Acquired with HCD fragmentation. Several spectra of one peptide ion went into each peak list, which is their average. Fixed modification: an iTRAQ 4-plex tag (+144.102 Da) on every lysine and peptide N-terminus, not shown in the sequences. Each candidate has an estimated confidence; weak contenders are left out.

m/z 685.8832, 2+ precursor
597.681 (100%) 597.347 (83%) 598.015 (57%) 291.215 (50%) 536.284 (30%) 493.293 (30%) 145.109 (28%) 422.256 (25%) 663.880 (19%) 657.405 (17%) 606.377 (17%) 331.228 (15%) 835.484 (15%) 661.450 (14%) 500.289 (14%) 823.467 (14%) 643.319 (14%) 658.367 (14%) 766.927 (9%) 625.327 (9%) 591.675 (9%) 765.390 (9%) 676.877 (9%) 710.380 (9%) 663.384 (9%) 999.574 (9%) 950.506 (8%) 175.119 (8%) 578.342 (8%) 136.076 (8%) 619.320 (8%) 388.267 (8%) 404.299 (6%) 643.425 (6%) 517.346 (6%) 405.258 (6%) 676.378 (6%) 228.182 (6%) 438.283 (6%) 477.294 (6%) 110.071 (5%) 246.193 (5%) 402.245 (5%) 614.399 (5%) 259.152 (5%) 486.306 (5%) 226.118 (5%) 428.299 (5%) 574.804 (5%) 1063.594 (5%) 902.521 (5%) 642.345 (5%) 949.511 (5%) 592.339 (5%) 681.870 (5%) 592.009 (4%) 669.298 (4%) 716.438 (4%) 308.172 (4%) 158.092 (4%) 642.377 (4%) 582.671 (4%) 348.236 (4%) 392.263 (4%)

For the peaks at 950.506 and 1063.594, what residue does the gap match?
The match is leucine or isoleucine (L/I): gap 113.088, residue mass 113.084.

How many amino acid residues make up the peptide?
9 amino acid residues.

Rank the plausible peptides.
- YIDTQIAMK [99%]

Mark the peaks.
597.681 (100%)[?] 597.347 (83%)[?] 598.015 (57%)[?] 291.215 (50%)[y1] 536.284 (30%)[b3] 493.293 (30%)[y3] 145.109 (28%)[cleaved tag] 422.256 (25%)[y2] 663.880 (19%)[?] 657.405 (17%)[?] 606.377 (17%)[y4] 331.228 (15%)[?] 835.484 (15%)[y6] 661.450 (14%)[?] 500.289 (14%)[?] 823.467 (14%)[?] 643.319 (14%)[?] 658.367 (14%)[?] 766.927 (9%)[?] 625.327 (9%)[?] 591.675 (9%)[?] 765.390 (9%)[b5] 676.877 (9%)[p-H2O++] 710.380 (9%)[?] 663.384 (9%)[?] 999.574 (9%)[?] 950.506 (8%)[y7] 175.119 (8%)[?] 578.342 (8%)[?] 136.076 (8%)[imm. Y] 619.320 (8%)[b4-H2O] 388.267 (8%)[?] 404.299 (6%)[?] 643.425 (6%)[?] 517.346 (6%)[?] 405.258 (6%)[?] 676.378 (6%)[?] 228.182 (6%)[?] 438.283 (6%)[?] 477.294 (6%)[?] 110.071 (5%)[?] 246.193 (5%)[?] 402.245 (5%)[?] 614.399 (5%)[?] 259.152 (5%)[?] 486.306 (5%)[?] 226.118 (5%)[?] 428.299 (5%)[?] 574.804 (5%)[?] 1063.594 (5%)[y8] 902.521 (5%)[?] 642.345 (5%)[?] 949.511 (5%)[b7] 592.339 (5%)[?] 681.870 (5%)[?] 592.009 (4%)[?] 669.298 (4%)[?] 716.438 (4%)[?] 308.172 (4%)[b1] 158.092 (4%)[?] 642.377 (4%)[?] 582.671 (4%)[?] 348.236 (4%)[?] 392.263 (4%)[?]